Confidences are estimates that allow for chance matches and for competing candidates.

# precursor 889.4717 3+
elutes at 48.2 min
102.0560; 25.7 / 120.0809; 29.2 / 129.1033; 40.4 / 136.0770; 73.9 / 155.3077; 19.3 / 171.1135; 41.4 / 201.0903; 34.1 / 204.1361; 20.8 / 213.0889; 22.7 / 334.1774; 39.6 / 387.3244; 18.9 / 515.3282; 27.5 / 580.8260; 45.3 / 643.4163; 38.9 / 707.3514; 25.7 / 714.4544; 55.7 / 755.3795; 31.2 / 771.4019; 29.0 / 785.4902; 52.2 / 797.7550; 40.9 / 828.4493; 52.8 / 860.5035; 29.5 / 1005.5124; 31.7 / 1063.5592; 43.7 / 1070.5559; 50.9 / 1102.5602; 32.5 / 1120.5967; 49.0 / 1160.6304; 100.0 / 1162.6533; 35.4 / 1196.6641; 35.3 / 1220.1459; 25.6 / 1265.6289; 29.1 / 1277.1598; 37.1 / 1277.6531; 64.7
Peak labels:
1160.6304,y12
136.0770,immonium Y
714.4544,y8
785.4902,y9
580.8260,y12++
1063.5592,b9
171.1135,b2
129.1033,y1-H2O
334.1774,b3
643.4163,y7
102.0560,immonium E
707.3514,b6
213.0889,internal PD
204.1361,y2
Match: VAYMELVKEVTNEPDYAAALAALGK (fairly confident)
Modifications: none | Formula: C120H192N28O38S | Monoisotopic mass: 2665.3673 Da | Mass error: +9.7 ppm | Bond coverage: 9 of 24 | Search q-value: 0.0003 | Protein match: Thiol peroxidase (C3Y92_17905, A0A4P6HS53) | Observed mass: 2665.393 Da | Order not fixed by the main ion series: V1-A2, M4-L6, V7-E9, V10-E13, P14-Y16, A19-L23, G24-K25

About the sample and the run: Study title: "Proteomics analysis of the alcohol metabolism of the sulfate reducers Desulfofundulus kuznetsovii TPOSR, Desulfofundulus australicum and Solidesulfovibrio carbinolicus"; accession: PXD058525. The sample: material: cells; genotype: wild type; treatment: electron donor: methanol; dose: 20 mM; medium: sulfate basal medium with cobalt and vitamin B12; time: mid-exponential phase. Proteolytic enzyme: trypsin. Spectra from Orbitrap Exploris 480, fragmentation method HCD.